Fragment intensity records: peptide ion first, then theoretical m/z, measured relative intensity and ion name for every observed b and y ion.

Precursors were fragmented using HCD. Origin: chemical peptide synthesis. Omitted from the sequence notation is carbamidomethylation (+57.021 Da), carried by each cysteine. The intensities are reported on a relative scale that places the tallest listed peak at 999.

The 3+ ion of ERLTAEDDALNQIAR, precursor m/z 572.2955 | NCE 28
• mz[175.12] = 100 [y1]
• mz[246.16] = 200 [y2]
• mz[286.15] = 20 [b2]
• mz[301.17] = 50 [y5^2]
• mz[350.68] = 20 [b6^2]
• mz[357.72] = 50 [y6^2]
• mz[359.24] = 200 [y3]
• mz[408.20] = 20 [b7^2]
• mz[465.71] = 120 [b8^2]
• mz[487.30] = 260 [y4]
• mz[500.28] = 60 [b4]
• mz[501.23] = 80 [b9^2]
• mz[557.77] = 10 [b10^2]
• mz[571.32] = 130 [b5]
• mz[601.34] = 999 [y5]
• mz[614.79] = 10 [b11^2]
• mz[678.82] = 60 [b12^2]
• mz[700.36] = 130 [b6]
• mz[714.43] = 330 [y6]
• mz[785.46] = 80 [y7]
• mz[815.39] = 90 [b7]
• mz[900.49] = 30 [y8]
• mz[930.42] = 330 [b8]
• mz[1001.45] = 490 [b9]
• mz[1015.52] = 30 [y9]
• mz[1114.54] = 70 [b10]
• mz[1228.58] = 10 [b11]

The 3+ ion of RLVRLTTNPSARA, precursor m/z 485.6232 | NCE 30
• mz[251.14] = 290 [y5^2]
• mz[263.18] = 40 [b4^2]
• mz[308.16] = 40 [y6^2]
• mz[317.19] = 40 [y3]
• mz[319.73] = 90 [b5^2]
• mz[358.69] = 20 [y7^2]
• mz[370.25] = 110 [b6^2]
• mz[404.23] = 110 [y4]
• mz[420.77] = 140 [b7^2]
• mz[477.80] = 819 [b8^2]
• mz[501.28] = 999 [y5]
• mz[525.36] = 10 [b4]
• mz[526.32] = 30 [b9^2]
• mz[569.84] = 140 [b10^2]
• mz[605.36] = 130 [b11^2]
• mz[615.32] = 210 [y6]
• mz[638.45] = 20 [b5]
• mz[716.37] = 140 [y7]
• mz[817.42] = 80 [y8]
• mz[840.54] = 20 [b7]
• mz[930.50] = 30 [y9]
• mz[954.58] = 20 [b8]

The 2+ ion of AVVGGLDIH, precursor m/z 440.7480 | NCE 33
• mz[156.08] = 999 [y1]
• mz[171.11] = 709 [b2]
• mz[269.16] = 460 [y2]
• mz[327.20] = 40 [b4]
• mz[355.70] = 30 [y7^2]
• mz[384.19] = 180 [y3]
• mz[497.27] = 40 [y4]
• mz[554.29] = 190 [y5]
• mz[611.31] = 859 [y6]
• mz[710.38] = 470 [y7]

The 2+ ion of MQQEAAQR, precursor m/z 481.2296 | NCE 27
• mz[175.12] = 100 [y1]
• mz[260.11] = 519 [b2]
• mz[303.18] = 30 [y2]
• mz[374.21] = 100 [y3]
• mz[388.16] = 100 [b3]
• mz[415.71] = 80 [y7^2]
• mz[445.25] = 170 [y4]
• mz[574.29] = 310 [y5]
• mz[702.35] = 999 [y6]
• mz[830.41] = 100 [y7]

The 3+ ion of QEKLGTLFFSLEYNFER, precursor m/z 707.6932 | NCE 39
• mz[175.12] = 679 [y1]
• mz[226.12] = 50 [y3^2]
• mz[258.11] = 60 [b2]
• mz[304.16] = 110 [y2]
• mz[386.20] = 60 [b3]
• mz[451.23] = 150 [y3]
• mz[499.29] = 40 [b4]
• mz[556.31] = 40 [b5]
• mz[565.27] = 380 [y4]
• mz[657.36] = 60 [b6]
• mz[728.34] = 999 [y5]
• mz[770.44] = 130 [b7]
• mz[857.38] = 909 [y6]
• mz[917.51] = 90 [b8]
• mz[970.46] = 400 [y7]
• mz[1057.49] = 729 [y8]
• mz[1204.56] = 230 [y9]
• mz[1351.63] = 70 [y10]